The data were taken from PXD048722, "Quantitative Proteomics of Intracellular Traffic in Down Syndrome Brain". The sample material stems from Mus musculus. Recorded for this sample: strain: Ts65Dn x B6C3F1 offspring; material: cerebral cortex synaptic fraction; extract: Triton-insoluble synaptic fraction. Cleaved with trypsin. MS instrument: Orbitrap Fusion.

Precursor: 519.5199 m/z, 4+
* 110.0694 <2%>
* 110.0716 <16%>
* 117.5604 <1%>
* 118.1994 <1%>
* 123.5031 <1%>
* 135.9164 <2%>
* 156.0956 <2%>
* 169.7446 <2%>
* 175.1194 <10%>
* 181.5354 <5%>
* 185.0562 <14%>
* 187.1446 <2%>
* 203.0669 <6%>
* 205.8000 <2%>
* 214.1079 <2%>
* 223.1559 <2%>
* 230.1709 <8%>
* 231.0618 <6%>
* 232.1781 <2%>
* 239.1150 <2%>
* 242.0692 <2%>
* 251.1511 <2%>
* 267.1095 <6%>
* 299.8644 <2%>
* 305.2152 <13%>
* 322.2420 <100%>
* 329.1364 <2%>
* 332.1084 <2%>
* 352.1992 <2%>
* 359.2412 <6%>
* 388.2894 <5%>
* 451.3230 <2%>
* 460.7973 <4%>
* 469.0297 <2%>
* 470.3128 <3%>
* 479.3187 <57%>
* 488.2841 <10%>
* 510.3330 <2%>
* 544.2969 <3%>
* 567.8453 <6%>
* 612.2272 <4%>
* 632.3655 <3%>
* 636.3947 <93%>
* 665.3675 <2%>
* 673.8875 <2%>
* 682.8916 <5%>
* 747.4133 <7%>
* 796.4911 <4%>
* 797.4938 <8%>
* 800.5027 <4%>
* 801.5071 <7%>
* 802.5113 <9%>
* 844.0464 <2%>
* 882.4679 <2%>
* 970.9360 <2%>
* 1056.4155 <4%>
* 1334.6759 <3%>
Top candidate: DDTLHETEDVK[+304.2071]EAIR, 0.99
PTMs: a TMTpro tag on K11
Elemental formula: C81[13C]7H144N22[15N]2O33
Calculated monoisotopic mass: 2074.0503 Da
Error: +0.1 ppm
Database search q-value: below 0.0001
Species: Mus musculus
Observed mass: 2074.050 Da
Residues whose order the peaks leave open: A13-I14
Annotation:
* 110.0694 <2%> ?
* 110.0716 <16%> immonium H
* 117.5604 <1%> ?
* 118.1994 <1%> ?
* 123.5031 <1%> ?
* 135.9164 <2%> ?
* 156.0956 <2%> ?
* 169.7446 <2%> ?
* 175.1194 <10%> y1
* 181.5354 <5%> ?
* 185.0562 <14%> ?
* 187.1446 <2%> ?
* 203.0669 <6%> a2
* 205.8000 <2%> ?
* 214.1079 <2%> ?
* 223.1559 <2%> ?
* 230.1709 <8%> ?
* 231.0618 <6%> b2
* 232.1781 <2%> ?
* 239.1150 <2%> ?
* 242.0692 <2%> ?
* 251.1511 <2%> ?
* 267.1095 <6%> ?
* 299.8644 <2%> ?
* 305.2152 <13%> tag ion
* 322.2420 <100%> ?
* 329.1364 <2%> ?
* 332.1084 <2%> b3
* 352.1992 <2%> ?
* 359.2412 <6%> y3
* 388.2894 <5%> ?
* 451.3230 <2%> ?
* 460.7973 <4%> y5++
* 469.0297 <2%> ?
* 470.3128 <3%> ?
* 479.3187 <57%> ?
* 488.2841 <10%> y4
* 510.3330 <2%> y6++
* 544.2969 <3%> y11+++
* 567.8453 <6%> y7++
* 612.2272 <4%> ?
* 632.3655 <3%> y8++
* 636.3947 <93%> ?
* 665.3675 <2%> ?
* 673.8875 <2%> y9-H2O++
* 682.8916 <5%> y9++
* 747.4133 <7%> y10++
* 796.4911 <4%> ?
* 797.4938 <8%> ?
* 800.5027 <4%> ?
* 801.5071 <7%> ?
* 802.5113 <9%> ?
* 844.0464 <2%> ?
* 882.4679 <2%> ?
* 970.9360 <2%> ?
* 1056.4155 <4%> b9
* 1334.6759 <3%> ?